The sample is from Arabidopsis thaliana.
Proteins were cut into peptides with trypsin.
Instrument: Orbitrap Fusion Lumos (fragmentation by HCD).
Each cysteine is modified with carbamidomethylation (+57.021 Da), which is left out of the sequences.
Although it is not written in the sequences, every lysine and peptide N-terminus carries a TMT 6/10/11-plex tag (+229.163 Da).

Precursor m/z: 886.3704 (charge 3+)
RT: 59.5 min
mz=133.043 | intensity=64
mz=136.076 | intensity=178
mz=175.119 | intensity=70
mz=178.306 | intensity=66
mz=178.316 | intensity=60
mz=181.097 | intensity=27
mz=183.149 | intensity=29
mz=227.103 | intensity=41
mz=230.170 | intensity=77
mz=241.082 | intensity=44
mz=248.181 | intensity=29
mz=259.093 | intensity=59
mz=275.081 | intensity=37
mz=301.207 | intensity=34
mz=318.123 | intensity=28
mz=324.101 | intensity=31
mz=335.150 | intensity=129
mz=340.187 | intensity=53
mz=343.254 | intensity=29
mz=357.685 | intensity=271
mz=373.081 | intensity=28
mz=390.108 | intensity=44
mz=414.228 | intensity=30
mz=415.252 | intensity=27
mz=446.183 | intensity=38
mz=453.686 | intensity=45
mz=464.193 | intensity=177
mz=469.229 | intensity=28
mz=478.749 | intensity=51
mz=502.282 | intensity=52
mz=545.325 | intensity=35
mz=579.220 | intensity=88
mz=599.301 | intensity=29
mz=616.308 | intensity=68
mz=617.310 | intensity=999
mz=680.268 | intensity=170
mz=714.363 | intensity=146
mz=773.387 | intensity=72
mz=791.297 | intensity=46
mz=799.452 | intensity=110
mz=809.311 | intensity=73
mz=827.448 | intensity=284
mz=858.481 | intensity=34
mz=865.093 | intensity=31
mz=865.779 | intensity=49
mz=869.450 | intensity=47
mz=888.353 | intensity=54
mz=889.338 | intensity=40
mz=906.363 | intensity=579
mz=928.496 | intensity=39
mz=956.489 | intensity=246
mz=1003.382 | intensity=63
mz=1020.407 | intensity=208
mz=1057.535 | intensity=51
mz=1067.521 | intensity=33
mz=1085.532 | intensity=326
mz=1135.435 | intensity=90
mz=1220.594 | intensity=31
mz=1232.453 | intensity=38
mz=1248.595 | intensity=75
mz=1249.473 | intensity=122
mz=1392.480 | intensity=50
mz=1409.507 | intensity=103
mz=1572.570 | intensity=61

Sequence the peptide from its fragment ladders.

A precursor at m/z 886.3704 with charge 3+ means a neutral mass of 2656.089 Da.

Here is the y series, read from the C-terminus and starting from water plus a proton (19.018):
y1 175.119: +156.101 = R
y2 335.150: +160.031 = C(+57.02)
y3 464.193: +129.043 = E
y4 579.220: +115.027 = D
y5 680.268: +101.048 = T
y6 809.311: +129.043 = E
y7 906.363: +97.052 = P
y8 1020.407: +114.044 = N
y9 1135.435: +115.028 = D
y10 1249.473: +114.038 = N
y11 1409.507: +160.034 = C(+57.02)
y12 1572.570: +163.063 = Y
Subtract the last y ion from the whole peptide (MH+): 1084.53 = an unassigned stretch

Series: b; read from: N-terminus; start: a proton (1.007):
b1 301.207: +300.200 = A with the terminal +229.16
b 415.252: +114.045 = perhaps N, or G + G
b 502.282: +87.030 = S
b 617.310: +115.028 = D
b 714.363: +97.053 = P
b 827.448: +113.085 = L/I
b 956.489: +129.041 = E
b 1085.532: +129.043 = E
b 1248.595: +163.063 = Y

So far the sequence reads A<114.045>SDPLEEYCNDNPETDECR, with masses in place of the unread parts. Mass does not tell L from I, so L stands for either.

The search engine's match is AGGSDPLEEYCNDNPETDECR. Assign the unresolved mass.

The gap of 114.045 is GG, calculated 114.043.
The peptide's calculated mass is 2656.086 Da.

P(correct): 0.99
Peak identities: 175.119 y(1)+, 335.150 y(2)+, 464.193 y(3)+, 579.220 y(4)+, 680.268 y(5)+, 809.311 y(6)+, 906.363 y(7)+, 453.686 y(7)++, 1020.407 y(8)+, 1135.435 y(9)+, 1249.473 y(10)+, 1409.507 y(11)+, 1572.570 y(12)+, 301.207 b(1)+, 415.252 b(3)+, 502.282 b(4)+, 617.310 b(5)+, 714.363 b(6)+, 827.448 b(7)+, 956.489 b(8)+, 1085.532 b(9)+, 1248.595 b(10)+, 318.123 y(2)-NH3+, 446.183 y(3)-H2O+, 791.297 y(6)-H2O+, 888.353 y(7)-H2O+, 889.338 y(7)-NH3+, 1003.382 y(8)-NH3+, 1232.453 y(10)-NH3+, 1392.480 y(11)-NH3+, 599.301 b(5)-H2O+, 1067.521 b(9)-H2O+, 799.452 a(7)+, 928.496 a(8)+, 1057.535 a(9)+, 1220.594 a(10)+, 227.103 int PE, 241.082 int EE-H2O, 259.093 int EE, 275.081 int CN, 324.101 int YC, 340.187 int PLE, 390.108 int CND, 469.229 int PLEE, 133.043 C(cam) immonium, 136.076 Y immonium, 230.170 whole tag